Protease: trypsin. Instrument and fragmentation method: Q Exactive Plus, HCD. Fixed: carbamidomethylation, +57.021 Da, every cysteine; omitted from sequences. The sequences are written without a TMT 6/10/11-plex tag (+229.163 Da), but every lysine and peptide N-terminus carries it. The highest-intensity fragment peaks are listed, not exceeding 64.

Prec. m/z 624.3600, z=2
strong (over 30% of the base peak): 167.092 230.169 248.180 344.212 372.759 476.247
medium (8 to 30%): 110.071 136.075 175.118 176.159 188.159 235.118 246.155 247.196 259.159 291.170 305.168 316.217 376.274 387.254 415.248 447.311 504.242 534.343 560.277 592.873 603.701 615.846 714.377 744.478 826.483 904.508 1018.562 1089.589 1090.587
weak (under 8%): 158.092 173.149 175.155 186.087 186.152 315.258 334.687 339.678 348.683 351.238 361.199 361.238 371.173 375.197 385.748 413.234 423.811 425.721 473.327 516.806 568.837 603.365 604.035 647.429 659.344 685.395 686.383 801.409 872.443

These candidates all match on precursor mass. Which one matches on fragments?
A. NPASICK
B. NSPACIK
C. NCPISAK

(C)
Compare the matched b and y ions: 4 for A, 4 for B and 11 for C.

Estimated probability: 99%
Fragment assignments: 230.169: whole tag, 316.217: a1, 344.212: b1, 371.173: internal-CPI, 376.274: y1, 447.311: y2, 476.247: a2, 504.242: b2, 534.343: y3, 615.846: precursor-NH3++, 647.429: y4, 686.383: a4, 714.377: b4, 744.478: y5, 801.409: b5, 872.443: b6, 904.508: y6